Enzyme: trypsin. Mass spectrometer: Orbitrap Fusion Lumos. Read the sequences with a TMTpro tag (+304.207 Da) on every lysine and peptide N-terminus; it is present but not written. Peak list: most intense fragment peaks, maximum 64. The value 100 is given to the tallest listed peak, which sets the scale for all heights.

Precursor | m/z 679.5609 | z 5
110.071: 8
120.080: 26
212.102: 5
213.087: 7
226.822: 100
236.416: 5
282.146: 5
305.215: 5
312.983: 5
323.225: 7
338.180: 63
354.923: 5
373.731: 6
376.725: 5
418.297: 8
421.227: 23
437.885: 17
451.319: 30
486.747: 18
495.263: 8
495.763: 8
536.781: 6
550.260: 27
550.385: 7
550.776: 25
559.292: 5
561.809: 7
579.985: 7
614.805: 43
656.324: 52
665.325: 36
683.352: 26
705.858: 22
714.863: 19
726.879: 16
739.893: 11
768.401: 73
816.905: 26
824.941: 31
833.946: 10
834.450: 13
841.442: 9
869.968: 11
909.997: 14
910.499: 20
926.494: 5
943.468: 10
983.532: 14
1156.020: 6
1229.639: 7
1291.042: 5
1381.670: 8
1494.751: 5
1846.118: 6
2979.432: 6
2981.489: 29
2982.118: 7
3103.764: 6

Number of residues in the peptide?
Residue count: 24.

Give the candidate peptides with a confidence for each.
IHNGDMQQTVFGILGINEEEQREK
Chance of being right: 99%

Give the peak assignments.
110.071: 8 immonium H
120.080: 26 immonium F
212.102: 5 none
213.087: 7 none
226.822: 100 none
236.416: 5 none
282.146: 5 none
305.215: 5 intact tag
312.983: 5 none
323.225: 7 none
338.180: 63 none
354.923: 5 none
373.731: 6 none
376.725: 5 none
418.297: 8 b(1)
421.227: 23 b(5)^2
437.885: 17 none
451.319: 30 y(1)
486.747: 18 b(6)^2
495.263: 8 none
495.763: 8 none
536.781: 6 none
550.260: 27 none
550.385: 7 none
550.776: 25 b(7)^2
559.292: 5 none
561.809: 7 y(6)^2
579.985: 7 none
614.805: 43 b(8)^2
656.324: 52 b(9)-H2O^2
665.325: 36 b(9)^2
683.352: 26 y(8)^2
705.858: 22 b(10)-H2O^2
714.863: 19 b(10)^2
726.879: 16 none
739.893: 11 y(9)^2
768.401: 73 y(10)^2
816.905: 26 b(12)^2
824.941: 31 y(11)^2
833.946: 10 none
834.450: 13 none
841.442: 9 b(5)
869.968: 11 none
909.997: 14 y(13)^2
910.499: 20 y(13)^2 M+1
926.494: 5 none
943.468: 10 none
983.532: 14 y(14)^2
1156.020: 6 none
1229.639: 7 none
1291.042: 5 none
1381.670: 8 none
1494.751: 5 none
1846.118: 6 none
2979.432: 6 none
2981.489: 29 none
2982.118: 7 none
3103.764: 6 none